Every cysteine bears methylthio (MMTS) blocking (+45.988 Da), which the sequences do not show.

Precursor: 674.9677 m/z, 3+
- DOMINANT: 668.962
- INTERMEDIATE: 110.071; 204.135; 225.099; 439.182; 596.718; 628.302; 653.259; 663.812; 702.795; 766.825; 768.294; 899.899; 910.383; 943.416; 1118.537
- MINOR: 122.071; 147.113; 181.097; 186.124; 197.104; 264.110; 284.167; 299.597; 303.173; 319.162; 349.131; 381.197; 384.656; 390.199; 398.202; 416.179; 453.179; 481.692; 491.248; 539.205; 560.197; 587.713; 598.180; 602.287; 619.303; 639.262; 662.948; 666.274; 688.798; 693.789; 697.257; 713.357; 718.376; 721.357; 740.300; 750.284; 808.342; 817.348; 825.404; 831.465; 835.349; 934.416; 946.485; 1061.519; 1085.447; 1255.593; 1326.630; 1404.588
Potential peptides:
1. HSCSHVAHGDDLVQTADGK (90%)
Molecular formula: C81H127N27O30S2; Calculated monoisotopic mass: 2021.8684 Da; Explained intensity: 84%; Cleavages seen: 17 of 18; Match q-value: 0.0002; Observed mass: 2021.881 Da; Order taken from the database: S4-H5
Fragment annotation: 110.071 is imm H, 147.113 is y1, 186.124 is y2-H2O, 197.104 is a2, 204.135 is y2, 225.099 is b2, 299.597 is b5^2+, 319.162 is y3, 349.131 is b6^2+, 384.656 is b7^2+, 390.199 is y4, 416.179 is internal QTAD, 453.179 is b8^2+, 481.692 is b9^2+, 491.248 is y5, 539.205 is b10^2+, 587.713 is b11-H2O^2+, 596.718 is b11^2+, 602.287 is y6-NH3, 619.303 is y6, 628.302 is y12^2+, 653.259 is b12^2+, 668.962 is precursor-H2O^3+, 693.789 is b13-H2O^2+, 697.257 is b6, 702.795 is b13^2+, 713.357 is y14^2+, 718.376 is y7, 740.300 is a7, 750.284 is b7-H2O, 766.825 is b14^2+, 768.294 is b7, 808.342 is b15-H2O^2+, 817.348 is b15^2+, 825.404 is y16^2+, 831.465 is y8, 899.899 is y17^2+, 910.383 is b17^2+, 934.416 is y18-H2O^2+, 943.416 is y18^2+, 946.485 is y9, 1061.519 is y10, 1118.537 is y11, 1255.593 is y12, 1326.630 is y13, 1404.588 is b13

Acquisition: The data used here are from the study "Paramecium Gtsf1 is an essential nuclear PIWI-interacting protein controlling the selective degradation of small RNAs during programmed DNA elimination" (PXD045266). organism=Paramecium triaurelia. Conditions of this sample: strain: 51; material: whole cells; time: about 1.5 h before onset of autogamy; extract: anti-FLAG immunoprecipitation. Protease used: trypsin. Measurements were performed with LTQ Orbitrap Elite as the instrument.